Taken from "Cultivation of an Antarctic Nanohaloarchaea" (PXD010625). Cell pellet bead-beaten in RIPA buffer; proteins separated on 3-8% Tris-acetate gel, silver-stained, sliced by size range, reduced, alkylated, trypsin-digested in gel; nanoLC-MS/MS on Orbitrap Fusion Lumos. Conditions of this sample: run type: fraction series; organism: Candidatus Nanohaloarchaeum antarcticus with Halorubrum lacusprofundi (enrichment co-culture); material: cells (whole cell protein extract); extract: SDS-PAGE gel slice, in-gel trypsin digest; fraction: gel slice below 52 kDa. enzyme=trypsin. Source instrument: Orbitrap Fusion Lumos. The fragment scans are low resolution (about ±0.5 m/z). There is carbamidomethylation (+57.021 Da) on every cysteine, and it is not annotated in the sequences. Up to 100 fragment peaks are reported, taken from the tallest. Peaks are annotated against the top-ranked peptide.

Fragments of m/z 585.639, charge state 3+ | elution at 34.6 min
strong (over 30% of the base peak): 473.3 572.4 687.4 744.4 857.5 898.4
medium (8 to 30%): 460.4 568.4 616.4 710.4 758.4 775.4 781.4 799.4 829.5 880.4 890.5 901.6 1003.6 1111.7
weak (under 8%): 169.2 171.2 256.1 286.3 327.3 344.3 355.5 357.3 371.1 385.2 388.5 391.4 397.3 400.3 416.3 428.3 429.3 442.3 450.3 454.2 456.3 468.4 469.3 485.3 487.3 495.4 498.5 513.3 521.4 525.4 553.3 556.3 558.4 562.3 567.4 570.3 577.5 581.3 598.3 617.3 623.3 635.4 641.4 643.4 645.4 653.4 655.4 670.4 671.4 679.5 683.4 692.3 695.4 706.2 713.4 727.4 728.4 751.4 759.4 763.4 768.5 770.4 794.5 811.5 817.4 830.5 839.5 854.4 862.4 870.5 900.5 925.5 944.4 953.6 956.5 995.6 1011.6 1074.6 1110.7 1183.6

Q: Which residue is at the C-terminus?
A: Glutamine, symbol Q.

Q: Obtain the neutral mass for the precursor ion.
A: The value is 1753.895 Da, the product of (m/z − 1.00728) and 3.

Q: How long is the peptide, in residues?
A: Residue count: 19.

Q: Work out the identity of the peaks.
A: 416.3 = y3, 473.3 = y4, 572.4 = y5, 687.4 = y6, 744.4 = y7, 857.5 = y8, 956.5 = y9, 469.3 = b6, 570.3 = b7, 641.4 = b8, 799.4 = b10, 898.4 = b11, 1011.6 = b12, 1183.6 = b14, 456.3 = y4-NH3, 727.4 = y7-NH3, 839.5 = y8-H2O, 623.3 = b8-H2O, 710.4 = b9-H2O, 781.4 = b10-H2O, 880.4 = b11-H2O

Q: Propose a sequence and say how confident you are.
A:
1. GAGGPETASAVLGDVGRLQ	99%

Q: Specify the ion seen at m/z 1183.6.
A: The peak at m/z 1183.6 is the ion b14, which here means the first 14 residues (GAGGPETASAVLGD), charge 1+.